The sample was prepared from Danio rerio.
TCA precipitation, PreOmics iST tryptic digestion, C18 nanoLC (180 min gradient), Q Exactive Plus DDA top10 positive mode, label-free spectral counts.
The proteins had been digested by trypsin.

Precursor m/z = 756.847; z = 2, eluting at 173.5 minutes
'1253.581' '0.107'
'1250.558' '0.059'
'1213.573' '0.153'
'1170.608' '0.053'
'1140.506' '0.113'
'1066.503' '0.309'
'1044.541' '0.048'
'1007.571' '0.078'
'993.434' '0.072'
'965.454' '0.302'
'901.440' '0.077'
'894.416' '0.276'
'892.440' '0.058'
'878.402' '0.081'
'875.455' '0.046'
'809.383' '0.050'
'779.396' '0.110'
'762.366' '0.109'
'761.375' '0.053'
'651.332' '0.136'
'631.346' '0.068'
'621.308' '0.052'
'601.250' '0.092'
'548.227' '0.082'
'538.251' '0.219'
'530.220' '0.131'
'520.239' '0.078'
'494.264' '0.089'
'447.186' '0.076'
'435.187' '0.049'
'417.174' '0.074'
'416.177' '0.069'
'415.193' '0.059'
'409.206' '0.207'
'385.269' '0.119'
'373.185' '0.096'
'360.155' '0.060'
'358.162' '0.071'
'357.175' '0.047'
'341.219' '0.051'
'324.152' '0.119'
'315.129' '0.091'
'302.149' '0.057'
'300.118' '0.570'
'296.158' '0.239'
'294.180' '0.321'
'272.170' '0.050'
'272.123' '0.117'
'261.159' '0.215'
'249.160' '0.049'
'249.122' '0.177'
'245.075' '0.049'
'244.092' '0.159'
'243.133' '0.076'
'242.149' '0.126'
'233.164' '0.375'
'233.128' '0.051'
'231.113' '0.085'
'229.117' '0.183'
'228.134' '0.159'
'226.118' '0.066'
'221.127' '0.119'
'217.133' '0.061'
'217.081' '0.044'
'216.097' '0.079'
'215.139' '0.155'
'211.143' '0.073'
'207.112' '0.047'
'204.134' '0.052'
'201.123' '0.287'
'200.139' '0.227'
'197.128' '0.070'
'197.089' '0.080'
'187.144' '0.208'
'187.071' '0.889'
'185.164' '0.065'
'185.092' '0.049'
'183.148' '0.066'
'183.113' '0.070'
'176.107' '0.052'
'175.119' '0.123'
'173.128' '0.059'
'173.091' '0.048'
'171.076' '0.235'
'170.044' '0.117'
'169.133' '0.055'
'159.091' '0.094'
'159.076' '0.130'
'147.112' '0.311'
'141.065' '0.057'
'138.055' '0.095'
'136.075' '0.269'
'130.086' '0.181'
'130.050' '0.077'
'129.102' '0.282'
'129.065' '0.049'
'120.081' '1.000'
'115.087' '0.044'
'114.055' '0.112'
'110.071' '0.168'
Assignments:
y1 +K 147.112
y2 +F 294.180
y3 +D 409.206
y4 +E 538.251
y5 +I 651.332
y6 +Q 779.396
y7 +D 894.416
y8 +A 965.454
y9 +T 1066.503
y10 +F 1213.573
b1 +(ac)-A 114.055
b2 +G 171.076
b3 +E 300.118
b4 +F 447.186
y1-H2O 129.102
y1-NH3 130.086
y4-H2O 520.239
y6-H2O 761.375
y6-NH3 762.366
b5-H2O 530.220
a3 272.123
internal ADQ 315.129
internal DQI 357.175
internal IED 358.162
internal TADQ 416.177
internal GEFT 435.187
immonium F 120.081
Shortlist: {"(ac)-AGEFTADQIEDFK": "secure, 99%"}
Mods: acetylation on the N-terminus | Elemental formula: C67H97N15O25 | Calculated monoisotopic mass: 1511.6780 Da | Intensity explained: 41% | Stretches of unproven order: none